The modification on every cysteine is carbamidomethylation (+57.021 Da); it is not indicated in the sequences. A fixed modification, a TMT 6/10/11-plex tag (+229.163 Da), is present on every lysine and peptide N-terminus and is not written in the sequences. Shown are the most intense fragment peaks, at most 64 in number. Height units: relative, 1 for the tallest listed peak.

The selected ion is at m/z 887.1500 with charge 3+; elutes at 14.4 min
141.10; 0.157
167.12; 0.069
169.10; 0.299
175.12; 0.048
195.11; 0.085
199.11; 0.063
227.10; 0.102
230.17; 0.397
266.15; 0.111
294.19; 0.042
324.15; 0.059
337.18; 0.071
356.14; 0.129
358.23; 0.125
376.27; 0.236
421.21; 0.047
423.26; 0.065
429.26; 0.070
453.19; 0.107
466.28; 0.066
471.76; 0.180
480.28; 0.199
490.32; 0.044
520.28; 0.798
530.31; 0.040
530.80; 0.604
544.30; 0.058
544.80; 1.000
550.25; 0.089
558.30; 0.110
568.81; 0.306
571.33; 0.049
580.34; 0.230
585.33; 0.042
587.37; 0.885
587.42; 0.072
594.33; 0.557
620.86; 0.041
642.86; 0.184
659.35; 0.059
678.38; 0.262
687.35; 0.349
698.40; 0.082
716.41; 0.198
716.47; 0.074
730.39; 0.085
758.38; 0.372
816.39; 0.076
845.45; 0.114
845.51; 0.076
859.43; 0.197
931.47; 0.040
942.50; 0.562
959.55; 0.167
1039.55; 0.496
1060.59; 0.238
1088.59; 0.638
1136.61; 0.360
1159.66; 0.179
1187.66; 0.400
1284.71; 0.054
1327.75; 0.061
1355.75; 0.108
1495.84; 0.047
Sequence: KEENEVPAPAPPPEEPNK
Conf.: 0.99
Not ruled out: n/a
Molecular formula: C110[13C]12H194N25[15N]3O37 | Precursor error: -7.2 ppm | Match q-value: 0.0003
Marked peaks:
141.10; 0.157 [PA-CO internal]
167.12; 0.069 [PP-CO internal]
169.10; 0.299 [PA internal]
175.12; 0.048 [?]
195.11; 0.085 [PP internal]
199.11; 0.063 [PE-CO internal]
227.10; 0.102 [PE internal]
230.17; 0.397 [tag ion]
266.15; 0.111 [PAP internal]
294.19; 0.042 [y3(2+)]
324.15; 0.059 [PPE internal]
337.18; 0.071 [PAPA internal]
356.14; 0.129 [PEE internal]
358.23; 0.125 [?]
376.27; 0.236 [y1]
421.21; 0.047 [PPPE internal]
423.26; 0.065 [b3(2+)]
429.26; 0.070 [?]
453.19; 0.107 [PPEE internal]
466.28; 0.066 [?]
471.76; 0.180 [y6(2+)]
480.28; 0.199 [b4(2+)]
490.32; 0.044 [y2]
520.28; 0.798 [y7(2+)]
530.31; 0.040 [?]
530.80; 0.604 [?]
544.30; 0.058 [?]
544.80; 1.000 [b5(2+)]
550.25; 0.089 [PPPEE internal]
558.30; 0.110 [?]
568.81; 0.306 [y8(2+)]
571.33; 0.049 [?]
580.34; 0.230 [?]
585.33; 0.042 [b6-H2O(2+)]
587.37; 0.885 [y3]
587.42; 0.072 [b1]
594.33; 0.557 [b6(2+)]
620.86; 0.041 [?]
642.86; 0.184 [b7(2+)]
659.35; 0.059 [?]
678.38; 0.262 [b8(2+)]
687.35; 0.349 [?]
698.40; 0.082 [y4-H2O]
716.41; 0.198 [y4]
716.47; 0.074 [b2]
730.39; 0.085 [?]
758.38; 0.372 [?]
816.39; 0.076 [?]
845.45; 0.114 [y5]
845.51; 0.076 [b3]
859.43; 0.197 [?]
931.47; 0.040 [?]
942.50; 0.562 [y6]
959.55; 0.167 [b4]
1039.55; 0.496 [y7]
1060.59; 0.238 [a5]
1088.59; 0.638 [b5]
1136.61; 0.360 [y8]
1159.66; 0.179 [a6]
1187.66; 0.400 [b6]
1284.71; 0.054 [b7]
1327.75; 0.061 [a8]
1355.75; 0.108 [b8]
1495.84; 0.047 [?]

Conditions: Digestion protease: trypsin. Fragmentation mode: HCD.